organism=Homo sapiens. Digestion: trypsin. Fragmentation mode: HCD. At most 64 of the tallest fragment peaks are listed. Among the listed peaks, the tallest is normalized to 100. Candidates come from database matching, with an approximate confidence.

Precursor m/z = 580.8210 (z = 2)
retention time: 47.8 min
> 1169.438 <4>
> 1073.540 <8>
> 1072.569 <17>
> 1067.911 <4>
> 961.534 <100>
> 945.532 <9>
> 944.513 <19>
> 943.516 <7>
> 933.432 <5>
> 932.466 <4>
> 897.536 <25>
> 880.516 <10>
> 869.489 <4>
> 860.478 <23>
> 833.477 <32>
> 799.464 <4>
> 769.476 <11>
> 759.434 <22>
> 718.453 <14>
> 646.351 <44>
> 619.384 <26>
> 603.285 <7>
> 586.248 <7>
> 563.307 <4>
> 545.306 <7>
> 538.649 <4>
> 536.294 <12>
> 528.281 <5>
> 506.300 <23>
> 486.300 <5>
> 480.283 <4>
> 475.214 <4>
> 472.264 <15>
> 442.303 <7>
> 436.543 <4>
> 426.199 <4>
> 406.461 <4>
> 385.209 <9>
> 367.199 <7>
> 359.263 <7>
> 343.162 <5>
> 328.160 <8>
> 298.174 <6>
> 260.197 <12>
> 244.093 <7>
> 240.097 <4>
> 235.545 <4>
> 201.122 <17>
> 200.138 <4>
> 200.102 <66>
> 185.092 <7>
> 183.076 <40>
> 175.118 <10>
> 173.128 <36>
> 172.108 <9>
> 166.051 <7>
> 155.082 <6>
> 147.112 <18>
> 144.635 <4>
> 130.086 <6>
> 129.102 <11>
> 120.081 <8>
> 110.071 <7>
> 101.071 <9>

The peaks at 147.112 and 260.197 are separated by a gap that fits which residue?
The step is 113.085; leucine or isoleucine (L/I) has residue mass 113.084 and matches it.

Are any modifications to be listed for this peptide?
Yes, specifically oxidation on M7.

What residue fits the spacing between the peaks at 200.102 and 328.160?
The match is glutamine (Q): gap 128.058, residue mass 128.059.

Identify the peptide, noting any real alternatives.
AQQDVIM(+15.99)VLK (0.99)

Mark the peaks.
ion	m/z
y1+	147.112
y2+	260.197
y3+	359.263
y4+	506.300
y5+	619.384
y6+	718.453
y7+	833.477
y8+	961.534
y9++	545.306
b2+	200.102
b3+	328.160
y1-H2O+	129.102
y1-NH3+	130.086
y4-CH4SO+	442.303
y7-CH4SO+	769.476
y8-CH4SO+	897.536
y8-H2O+	943.516
y8-NH3+	944.513
y8-H2O++	472.264
y9-NH3+	1072.569
y9-H2O++	536.294
b2-NH3+	183.076
a2+	172.108
int QD	244.093
int QDV	343.162
Imm-Q	101.071

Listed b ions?
b2 and b3.

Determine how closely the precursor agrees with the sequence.
Against the calculated m/z of 580.8208, the error is +0.3 ppm.